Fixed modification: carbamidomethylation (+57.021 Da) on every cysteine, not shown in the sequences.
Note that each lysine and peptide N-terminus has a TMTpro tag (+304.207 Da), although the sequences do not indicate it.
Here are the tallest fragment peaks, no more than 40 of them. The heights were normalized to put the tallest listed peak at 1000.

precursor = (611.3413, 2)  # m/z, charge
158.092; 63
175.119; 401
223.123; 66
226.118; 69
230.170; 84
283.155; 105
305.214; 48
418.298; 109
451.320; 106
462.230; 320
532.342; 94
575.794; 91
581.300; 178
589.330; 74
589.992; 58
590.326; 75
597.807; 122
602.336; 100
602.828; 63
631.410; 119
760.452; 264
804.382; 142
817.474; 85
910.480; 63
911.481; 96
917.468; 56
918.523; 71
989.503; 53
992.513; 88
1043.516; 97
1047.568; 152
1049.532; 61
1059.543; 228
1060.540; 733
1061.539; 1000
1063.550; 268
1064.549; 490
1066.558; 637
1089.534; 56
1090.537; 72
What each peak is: 158.092 y1-NH3 | 175.119 y1 | 305.214 cleaved tag | 418.298 b1 | 462.230 y4 | 532.342 b2 | 602.336 prec-H2O^2 | 602.828 prec-NH3^2 | 631.410 b3 | 760.452 b4 | 804.382 y7 | 817.474 b5 | 918.523 b6 | 1047.568 b7
Suggested sequence: LNVEGTER, probability 99%
Mods: only the fixed ones; Formula: C45[13C]7H89N13[15N]2O18; Theoretical neutral mass: 1220.6686 Da; Precursor error: -0.4 ppm; Share of listed intensity explained: 29%; Bonds covered: 7 of 7; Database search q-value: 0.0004; Observed mass: 1220.668 Da; Residues whose order the peaks leave open: none

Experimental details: The sample material stems from Mus musculus. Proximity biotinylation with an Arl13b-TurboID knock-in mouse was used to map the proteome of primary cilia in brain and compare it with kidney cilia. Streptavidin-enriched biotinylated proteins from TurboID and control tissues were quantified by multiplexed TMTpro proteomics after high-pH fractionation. Conditions of this sample: extract: streptavidin-enriched biotinylated proteins; fraction: fraction 2. Proteins were proteolysed with trypsin. Which fragmentation method? HCD.